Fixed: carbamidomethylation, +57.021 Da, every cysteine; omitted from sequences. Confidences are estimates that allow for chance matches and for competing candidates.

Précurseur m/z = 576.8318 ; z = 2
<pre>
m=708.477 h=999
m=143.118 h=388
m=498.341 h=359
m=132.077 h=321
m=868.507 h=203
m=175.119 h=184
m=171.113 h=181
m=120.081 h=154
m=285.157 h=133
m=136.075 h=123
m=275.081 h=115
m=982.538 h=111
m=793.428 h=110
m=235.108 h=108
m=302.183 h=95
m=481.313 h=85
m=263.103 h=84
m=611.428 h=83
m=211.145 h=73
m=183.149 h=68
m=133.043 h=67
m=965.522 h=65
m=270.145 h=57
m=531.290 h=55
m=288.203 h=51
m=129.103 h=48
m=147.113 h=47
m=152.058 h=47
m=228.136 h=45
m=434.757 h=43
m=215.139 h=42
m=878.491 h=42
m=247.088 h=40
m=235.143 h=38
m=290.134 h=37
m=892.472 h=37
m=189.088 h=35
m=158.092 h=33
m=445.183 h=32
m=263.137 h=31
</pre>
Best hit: GLNCPLPILR
How sure: 0.99
Formula: C51H89N15O13S; Mass error: +0.5 ppm; Explained intensity: 67%; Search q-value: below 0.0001; Taxon: Cupriavidus metallidurans; Neutral mass: 1151.649 Da; Order not fixed by the main ion series: G1-L2, P7-I8
Peak labels: 708.48 y6; 143.12 a2; 498.34 y4; 868.51 y7; 175.12 y1; 171.11 b2; 285.16 b3; 275.08 int. NC; 481.31 y4-NH3; 611.43 y5; 211.15 int. PL; 183.15 int. PL-CO; 133.04 C(cam) immonium; 965.52 y8-NH3; 288.20 y2; 228.14 int. LN; 434.76 y7²⁺; 247.09 int. NC-CO; 158.09 y1-NH3; 445.18 b4

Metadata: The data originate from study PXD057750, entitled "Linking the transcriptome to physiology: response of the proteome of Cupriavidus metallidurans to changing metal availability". Organism: Cupriavidus metallidurans CH34. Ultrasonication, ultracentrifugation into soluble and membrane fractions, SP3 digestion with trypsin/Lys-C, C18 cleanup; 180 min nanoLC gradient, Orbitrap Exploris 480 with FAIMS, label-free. Sample conditions: medium: Tris-buffered mineral salt medium with sodium gluconate. The peptides result from digestion with trypsin. Setup: Orbitrap Exploris 480, HCD.